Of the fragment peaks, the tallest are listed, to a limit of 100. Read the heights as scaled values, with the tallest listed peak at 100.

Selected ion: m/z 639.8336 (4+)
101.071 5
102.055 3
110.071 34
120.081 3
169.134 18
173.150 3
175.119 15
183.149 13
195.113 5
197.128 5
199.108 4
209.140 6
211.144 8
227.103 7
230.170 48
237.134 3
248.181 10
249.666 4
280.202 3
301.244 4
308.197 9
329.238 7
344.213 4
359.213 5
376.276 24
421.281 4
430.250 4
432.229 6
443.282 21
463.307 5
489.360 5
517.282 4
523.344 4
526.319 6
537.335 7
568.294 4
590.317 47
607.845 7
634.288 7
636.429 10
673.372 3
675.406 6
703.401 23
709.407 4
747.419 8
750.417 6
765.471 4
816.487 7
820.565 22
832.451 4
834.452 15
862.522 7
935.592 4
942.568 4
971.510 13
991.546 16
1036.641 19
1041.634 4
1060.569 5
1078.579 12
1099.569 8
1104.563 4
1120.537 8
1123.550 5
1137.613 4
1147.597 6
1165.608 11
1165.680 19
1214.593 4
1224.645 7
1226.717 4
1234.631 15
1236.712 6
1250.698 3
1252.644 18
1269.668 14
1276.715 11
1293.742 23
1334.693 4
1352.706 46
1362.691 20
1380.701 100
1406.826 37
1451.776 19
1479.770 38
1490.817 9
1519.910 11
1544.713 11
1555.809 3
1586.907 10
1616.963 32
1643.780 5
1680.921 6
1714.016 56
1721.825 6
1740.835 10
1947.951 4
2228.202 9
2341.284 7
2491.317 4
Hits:
  [TMT6plex]-NVM[Oxidation]LLPVGSADDGAHSQNEK[TMT6plex] [99%]
Monoisotopic mass: 2555.3055 Da; Cleavages seen: 13 of 19; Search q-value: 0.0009; Protein match: Cytosolic non-specific dipeptidase (CNDP2, Q96KP4); Neutral mass: 2555.305 Da; Residues whose order the peaks leave open: G8-D11, G13-A14, Q17-E19
Matched peaks: {"230.170": "cleaved tag", "590.317": "b(3)", "110.071": "immonium H", "376.276": "y(1)", "703.401": "b(4)", "443.282": "b(2)", "834.452": "y(5)", "971.510": "y(6)", "1544.713": "y(13)", "1740.835": "y(15)", "747.419": "y(4)", "1099.569": "y(8)", "816.487": "b(5)", "675.406": "a(4)", "526.319": "b(3)-CH4SO", "101.071": "immonium Q", "1643.780": "y(14)", "1214.593": "y(9)", "344.213": "b(1)", "102.055": "immonium E"}

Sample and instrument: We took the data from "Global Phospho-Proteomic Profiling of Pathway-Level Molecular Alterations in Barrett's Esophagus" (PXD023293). Organism(s): Homo sapiens. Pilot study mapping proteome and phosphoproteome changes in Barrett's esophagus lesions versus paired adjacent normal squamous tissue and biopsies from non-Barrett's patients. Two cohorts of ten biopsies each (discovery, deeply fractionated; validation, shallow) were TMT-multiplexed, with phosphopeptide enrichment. Sample conditions: material: esophageal biopsy; multiplexed: Barrett's esophagus, paired adjacent normal and non-Barrett's control biopsies. Enzymatic digestion was performed using trypsin. Recorded on Q Exactive HF-X. Note that fragments of known charge are reported as if singly charged.